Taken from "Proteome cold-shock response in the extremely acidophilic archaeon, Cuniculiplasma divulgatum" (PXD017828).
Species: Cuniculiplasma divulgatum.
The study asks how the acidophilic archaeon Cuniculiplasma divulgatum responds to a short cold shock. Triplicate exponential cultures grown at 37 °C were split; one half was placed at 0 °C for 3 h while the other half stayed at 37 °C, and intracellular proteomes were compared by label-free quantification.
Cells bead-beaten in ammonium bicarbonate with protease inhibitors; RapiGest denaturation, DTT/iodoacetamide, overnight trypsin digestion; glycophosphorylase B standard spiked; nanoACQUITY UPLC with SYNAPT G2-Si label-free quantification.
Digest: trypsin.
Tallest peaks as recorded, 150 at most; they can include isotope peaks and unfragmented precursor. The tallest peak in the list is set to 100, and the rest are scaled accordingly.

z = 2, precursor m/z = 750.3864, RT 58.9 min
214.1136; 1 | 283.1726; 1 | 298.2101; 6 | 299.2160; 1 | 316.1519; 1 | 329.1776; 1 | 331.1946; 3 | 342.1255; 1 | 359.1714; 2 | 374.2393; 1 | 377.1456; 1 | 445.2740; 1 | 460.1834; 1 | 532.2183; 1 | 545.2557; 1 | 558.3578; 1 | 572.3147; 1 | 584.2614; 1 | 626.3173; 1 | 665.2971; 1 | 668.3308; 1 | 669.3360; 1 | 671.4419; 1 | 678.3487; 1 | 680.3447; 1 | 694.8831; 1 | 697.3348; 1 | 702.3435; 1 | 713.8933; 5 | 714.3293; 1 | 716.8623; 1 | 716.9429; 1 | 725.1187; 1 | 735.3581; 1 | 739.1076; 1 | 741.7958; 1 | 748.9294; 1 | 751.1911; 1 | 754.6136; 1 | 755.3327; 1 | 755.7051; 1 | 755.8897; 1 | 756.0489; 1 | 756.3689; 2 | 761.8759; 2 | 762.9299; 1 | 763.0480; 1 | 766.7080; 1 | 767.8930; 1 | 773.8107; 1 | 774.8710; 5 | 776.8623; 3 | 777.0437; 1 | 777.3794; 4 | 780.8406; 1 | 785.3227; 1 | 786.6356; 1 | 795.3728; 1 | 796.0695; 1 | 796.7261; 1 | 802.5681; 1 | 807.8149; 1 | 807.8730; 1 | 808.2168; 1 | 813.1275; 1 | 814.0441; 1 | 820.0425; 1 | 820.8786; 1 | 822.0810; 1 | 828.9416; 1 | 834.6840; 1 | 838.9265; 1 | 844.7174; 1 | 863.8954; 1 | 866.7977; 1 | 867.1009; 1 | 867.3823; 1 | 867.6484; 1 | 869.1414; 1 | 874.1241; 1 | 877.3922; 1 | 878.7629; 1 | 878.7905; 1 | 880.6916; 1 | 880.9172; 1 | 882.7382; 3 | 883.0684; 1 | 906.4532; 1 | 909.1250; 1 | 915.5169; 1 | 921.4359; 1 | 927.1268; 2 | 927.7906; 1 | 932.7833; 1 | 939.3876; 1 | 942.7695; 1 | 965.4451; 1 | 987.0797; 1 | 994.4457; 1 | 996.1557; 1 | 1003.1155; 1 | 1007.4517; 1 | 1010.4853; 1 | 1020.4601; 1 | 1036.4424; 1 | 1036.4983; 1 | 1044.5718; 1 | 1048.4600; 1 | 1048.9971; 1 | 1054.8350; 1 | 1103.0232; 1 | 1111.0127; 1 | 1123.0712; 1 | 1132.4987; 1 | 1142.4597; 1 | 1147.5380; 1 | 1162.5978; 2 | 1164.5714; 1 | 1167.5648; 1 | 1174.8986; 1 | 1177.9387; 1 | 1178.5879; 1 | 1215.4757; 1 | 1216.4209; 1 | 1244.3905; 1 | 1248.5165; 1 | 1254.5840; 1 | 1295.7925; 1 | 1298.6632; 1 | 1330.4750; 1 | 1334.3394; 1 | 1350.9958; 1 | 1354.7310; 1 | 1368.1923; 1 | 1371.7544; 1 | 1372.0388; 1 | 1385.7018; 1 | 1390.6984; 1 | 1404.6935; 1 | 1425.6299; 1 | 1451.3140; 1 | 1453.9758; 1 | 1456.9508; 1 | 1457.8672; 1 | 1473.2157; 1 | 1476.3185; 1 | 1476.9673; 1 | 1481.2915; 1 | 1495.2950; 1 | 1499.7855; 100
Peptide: AGVMPEDEILAINK [possible]
Fragment assignments:
m/z 359.1714: b_4
m/z 374.2393: y_3
m/z 445.2740: y_4
m/z 558.3578: y_5
m/z 671.4419: y_6
m/z 915.5169: y_8
m/z 1044.5718: y_9
m/z 1499.7855: precursor